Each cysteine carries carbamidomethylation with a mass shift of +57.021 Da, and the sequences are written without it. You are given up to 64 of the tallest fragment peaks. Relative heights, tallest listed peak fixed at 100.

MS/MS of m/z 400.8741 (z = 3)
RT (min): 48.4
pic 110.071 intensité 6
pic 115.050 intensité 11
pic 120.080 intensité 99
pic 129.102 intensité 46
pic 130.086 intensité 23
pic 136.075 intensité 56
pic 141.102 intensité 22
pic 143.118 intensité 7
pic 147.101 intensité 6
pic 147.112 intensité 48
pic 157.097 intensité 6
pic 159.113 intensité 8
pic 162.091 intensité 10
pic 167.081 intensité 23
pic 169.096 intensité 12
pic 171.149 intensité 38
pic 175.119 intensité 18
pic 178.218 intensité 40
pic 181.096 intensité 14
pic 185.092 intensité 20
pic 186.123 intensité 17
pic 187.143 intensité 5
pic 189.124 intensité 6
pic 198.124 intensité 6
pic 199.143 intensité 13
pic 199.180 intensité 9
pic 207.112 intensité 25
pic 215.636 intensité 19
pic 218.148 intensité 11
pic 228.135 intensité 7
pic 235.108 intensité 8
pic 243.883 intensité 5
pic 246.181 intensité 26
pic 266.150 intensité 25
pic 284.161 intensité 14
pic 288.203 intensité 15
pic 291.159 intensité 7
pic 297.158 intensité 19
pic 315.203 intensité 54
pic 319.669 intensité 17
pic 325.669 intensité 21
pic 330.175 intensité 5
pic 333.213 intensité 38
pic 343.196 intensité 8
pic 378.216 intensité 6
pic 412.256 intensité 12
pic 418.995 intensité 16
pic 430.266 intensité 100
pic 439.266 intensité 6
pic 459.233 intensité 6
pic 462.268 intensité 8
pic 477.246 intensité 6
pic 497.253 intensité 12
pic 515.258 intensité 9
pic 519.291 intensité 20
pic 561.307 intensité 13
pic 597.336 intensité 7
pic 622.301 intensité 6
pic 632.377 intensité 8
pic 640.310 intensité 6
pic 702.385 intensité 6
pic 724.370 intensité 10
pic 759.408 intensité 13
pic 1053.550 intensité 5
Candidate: FSK(+114.04)YMPSVK, 99%
PTMs: a diglycine remnant of ubiquitin on K3 | Elemental formula: C55H85N13O15S | Monoisotopic mass: 1199.6009 Da | Mass error: -0.3 ppm | Explained intensity: 59% | Bonds covered: 7 of 8 | Source protein: ATP-dependent RNA helicase DDX39A (DDX39A, O00148) | Protein positions: 135-143 | Taxon: Homo sapiens | Order not shown by the fragments: F1-S2
Ions assigned: {"imm(F)": 120.080, "y1-H2O": 129.102, "y1-NH3": 130.086, "imm(Y)": 136.075, "y1": 147.112, "internal-PS-CO": 157.097, "internal-PS-H2O": 167.081, "internal-PS": 185.092, "a2": 207.112, "y4++": 215.636, "b2": 235.108, "y2": 246.181, "internal-PSV-H2O": 266.150, "internal-PSV": 284.161, "y3-H2O": 315.203, "internal-SK(+114.04)": 330.175, "y3": 333.213, "y4-H2O": 412.256, "y4": 430.266, "b3-H2O": 459.233, "b3": 477.246, "y5": 561.307, "b4-H2O": 622.301, "b4": 640.310, "y6": 724.370}

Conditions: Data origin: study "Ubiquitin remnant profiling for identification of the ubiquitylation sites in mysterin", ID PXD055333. The specimen is from Homo sapiens. Conditions of this sample: strain: HEK293T; material: cells; genotype: mysterin RING finger mutant (H4014N) overexpression; extract: K-ε-GG ubiquitin remnant peptide enrichment. Protease used: trypsin. Instrument = Orbitrap Fusion Lumos; fragmentation = HCD.